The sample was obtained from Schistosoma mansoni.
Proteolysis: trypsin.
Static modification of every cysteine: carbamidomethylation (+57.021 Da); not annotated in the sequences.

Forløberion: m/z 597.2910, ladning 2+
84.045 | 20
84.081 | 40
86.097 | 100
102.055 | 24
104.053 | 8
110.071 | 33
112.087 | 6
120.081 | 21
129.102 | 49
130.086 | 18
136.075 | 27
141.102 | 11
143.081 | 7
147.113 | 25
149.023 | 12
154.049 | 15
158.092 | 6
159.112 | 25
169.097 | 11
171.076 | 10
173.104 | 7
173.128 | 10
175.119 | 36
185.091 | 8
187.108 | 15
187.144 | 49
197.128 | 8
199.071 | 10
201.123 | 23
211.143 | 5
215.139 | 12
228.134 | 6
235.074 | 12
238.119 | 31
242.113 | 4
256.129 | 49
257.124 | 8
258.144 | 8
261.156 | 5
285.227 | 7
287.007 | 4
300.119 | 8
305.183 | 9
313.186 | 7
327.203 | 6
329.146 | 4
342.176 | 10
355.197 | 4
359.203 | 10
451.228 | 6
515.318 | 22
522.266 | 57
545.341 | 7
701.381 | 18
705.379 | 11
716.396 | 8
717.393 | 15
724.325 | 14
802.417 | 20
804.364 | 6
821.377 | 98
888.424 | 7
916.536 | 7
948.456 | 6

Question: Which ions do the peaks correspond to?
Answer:
- 112.087: imm R-NH3
- 136.075: imm Y
- 158.092: y1-NH3
- 159.112: a2
- 169.097: b2-H2O
- 175.119: y1
- 187.108: b2
- 256.129: b3-H2O
- 300.119: int PSD
- 342.176: y3-NH3
- 355.197: b4-H2O
- 359.203: y3
- 522.266: y4
- 724.325: y6
- 821.377: y7

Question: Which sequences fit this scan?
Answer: VSSVPSDYPSR
Confidence: 99%
Close rivals: -

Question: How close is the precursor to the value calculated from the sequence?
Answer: -4.2 ppm, based on a calculated m/z of 597.2935.

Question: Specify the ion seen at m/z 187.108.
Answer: m/z 187.108, ion b2, the first 2 residues (VS), charge 1+.

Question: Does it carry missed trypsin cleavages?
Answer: Zero missed sites.